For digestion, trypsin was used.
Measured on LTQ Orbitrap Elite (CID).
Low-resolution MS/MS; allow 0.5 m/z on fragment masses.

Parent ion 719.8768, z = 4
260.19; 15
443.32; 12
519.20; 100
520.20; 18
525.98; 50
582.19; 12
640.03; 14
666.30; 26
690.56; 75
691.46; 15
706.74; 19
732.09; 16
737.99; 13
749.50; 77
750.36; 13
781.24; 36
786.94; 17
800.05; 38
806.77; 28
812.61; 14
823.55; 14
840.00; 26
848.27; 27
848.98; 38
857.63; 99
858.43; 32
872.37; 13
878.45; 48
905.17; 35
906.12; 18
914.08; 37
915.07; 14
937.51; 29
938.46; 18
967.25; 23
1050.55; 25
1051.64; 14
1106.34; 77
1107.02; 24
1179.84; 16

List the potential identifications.
LLDTPIK[Acetyl]NLLDTPVKTQYDFPSC[Carbamidomethyl]R
Estimated confidence: very strong

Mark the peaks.
260.19 -> y4++, 443.32 -> b4, 519.20 -> y4, 520.20 -> y4 iso1, 525.98 -> b9++, 582.19 -> b10++, 640.03 -> b11++, 666.30 -> y5, 690.56 -> b12++, 737.99 -> b19+++, 749.50 -> y12++, 781.24 -> y6, 786.94 -> b20+++, 800.05 -> y13++, 823.55 -> b7, 848.27 -> b22+++ or y14-H2O++, 857.63 -> y14++, 914.08 -> y15++, 937.51 -> b8, 938.46 -> b8 iso1, 967.25 -> b17++, 1050.55 -> b9, 1051.64 -> b9 iso1, 1106.34 -> b19++, 1179.84 -> b20++

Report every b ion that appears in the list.
b4, b7, b8, b9, b10, b11, b12, b17, b19 and b20.